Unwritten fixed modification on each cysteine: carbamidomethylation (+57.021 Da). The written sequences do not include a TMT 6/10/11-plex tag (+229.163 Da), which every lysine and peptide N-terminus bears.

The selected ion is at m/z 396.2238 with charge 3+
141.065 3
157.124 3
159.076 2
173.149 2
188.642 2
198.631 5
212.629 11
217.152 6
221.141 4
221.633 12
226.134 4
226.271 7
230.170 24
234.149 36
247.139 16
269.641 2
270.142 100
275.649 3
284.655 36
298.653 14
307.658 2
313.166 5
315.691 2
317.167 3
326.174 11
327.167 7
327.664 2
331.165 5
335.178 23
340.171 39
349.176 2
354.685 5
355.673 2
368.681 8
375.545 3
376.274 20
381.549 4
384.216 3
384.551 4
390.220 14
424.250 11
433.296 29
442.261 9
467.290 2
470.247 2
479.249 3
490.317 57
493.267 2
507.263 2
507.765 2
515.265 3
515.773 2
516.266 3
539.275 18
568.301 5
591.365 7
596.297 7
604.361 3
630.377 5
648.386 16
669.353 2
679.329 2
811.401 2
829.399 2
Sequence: DGHGQSK - 20%; else DGHQGSK - 5%
The order of two neighbouring residues is in doubt.
Observed mass: 1185.650 Da
Annotation, assuming the first:
141.065 3 <n/a>
157.124 3 <n/a>
159.076 2 <n/a>
173.149 2 <n/a>
188.642 2 <y1++>
198.631 5 <n/a>
212.629 11 <n/a>
217.152 6 <n/a>
221.141 4 <n/a>
221.633 12 <n/a>
226.134 4 <n/a>
226.271 7 <n/a>
230.170 24 <cleaved tag>
234.149 36 <n/a>
247.139 16 <n/a>
269.641 2 <n/a>
270.142 100 <b3++>
275.649 3 <n/a>
284.655 36 <n/a>
298.653 14 <b4++>
307.658 2 <n/a>
313.166 5 <n/a>
315.691 2 <y4-H2O++>
317.167 3 <n/a>
326.174 11 <n/a>
327.167 7 <n/a>
327.664 2 <n/a>
331.165 5 <n/a>
335.178 23 <n/a>
340.171 39 <n/a>
349.176 2 <n/a>
354.685 5 <n/a>
355.673 2 <n/a>
368.681 8 <n/a>
375.545 3 <n/a>
376.274 20 <y1>
381.549 4 <n/a>
384.216 3 <n/a>
384.551 4 <n/a>
390.220 14 <precursor-H2O+++>
424.250 11 <n/a>
433.296 29 <n/a>
442.261 9 <n/a>
467.290 2 <n/a>
470.247 2 <n/a>
479.249 3 <n/a>
490.317 57 <n/a>
493.267 2 <n/a>
507.263 2 <n/a>
507.765 2 <n/a>
515.265 3 <n/a>
515.773 2 <n/a>
516.266 3 <n/a>
539.275 18 <b3>
568.301 5 <a4>
591.365 7 <y3>
596.297 7 <b4>
604.361 3 <n/a>
630.377 5 <y4-H2O>
648.386 16 <y4>
669.353 2 <n/a>
679.329 2 <n/a>
811.401 2 <n/a>
829.399 2 <n/a>

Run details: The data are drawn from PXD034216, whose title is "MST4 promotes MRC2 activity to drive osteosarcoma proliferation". The sample was obtained from Homo sapiens. Recorded for this sample: strain: SaOS-2; material: osteosarcoma cells; tmt mix: MST4 overexpression and empty vector control, three replicates each. The protease here was trypsin. Spectra were acquired by HCD fragmentation; the instrument was Orbitrap Fusion.